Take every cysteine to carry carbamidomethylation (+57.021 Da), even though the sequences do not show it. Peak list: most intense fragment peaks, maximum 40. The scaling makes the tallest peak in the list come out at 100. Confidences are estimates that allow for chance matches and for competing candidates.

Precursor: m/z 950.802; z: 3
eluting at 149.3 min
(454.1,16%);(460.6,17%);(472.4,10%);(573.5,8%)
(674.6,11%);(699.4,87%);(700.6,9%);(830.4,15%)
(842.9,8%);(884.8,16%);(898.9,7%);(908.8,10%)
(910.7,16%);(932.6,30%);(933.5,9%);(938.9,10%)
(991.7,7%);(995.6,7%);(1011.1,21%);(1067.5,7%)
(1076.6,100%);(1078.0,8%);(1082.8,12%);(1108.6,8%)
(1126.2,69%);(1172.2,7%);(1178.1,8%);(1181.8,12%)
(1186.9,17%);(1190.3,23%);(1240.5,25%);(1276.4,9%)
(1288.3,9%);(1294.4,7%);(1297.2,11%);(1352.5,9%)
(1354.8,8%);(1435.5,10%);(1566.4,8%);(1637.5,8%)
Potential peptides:
- (+43.01)-VDLTQVMDDEVFMAFASYATIILSK - 0.90
Modifications: carbamylation on the N-terminus
Formula: C128H200N28O41S2
Calculated monoisotopic mass: 2849.3867 Da
Bonds covered: 13 of 24
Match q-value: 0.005
Protein: Microsomal glutathione S-transferase 1 (MGST1, P10620)
Position in protein: 2-26
Organism: Homo sapiens
Order taken from the database: D8-F12, M13-A16, Y18-A19, I22-K25
Matched peaks:
m/z 460.6: y4+
m/z 573.5: y5+
m/z 674.6: y6+
m/z 908.8: y8+
m/z 995.6: y9+
m/z 1011.1: y18++
m/z 1076.6: y19++
m/z 1126.2: y20++
m/z 1190.3: y21++
m/z 1240.5: y22++
m/z 1297.2: y23++
m/z 1354.8: y24++
m/z 472.4: b4+
m/z 699.4: b6+
m/z 830.4: b7+
m/z 1435.5: b12+
m/z 1067.5: y19-H2O++
m/z 1288.3: y23-H2O++
m/z 700.6: b6+ 13C

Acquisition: Organism(s): Homo sapiens. The sample: strain: PC-3; material: cells; health: lung adenocarcinoma. Cleavage enzyme: trypsin. Tandem mass spectra were obtained on LTQ Orbitrap by means of CID fragmentation. MS2 resolution: low (0.5 m/z tolerance).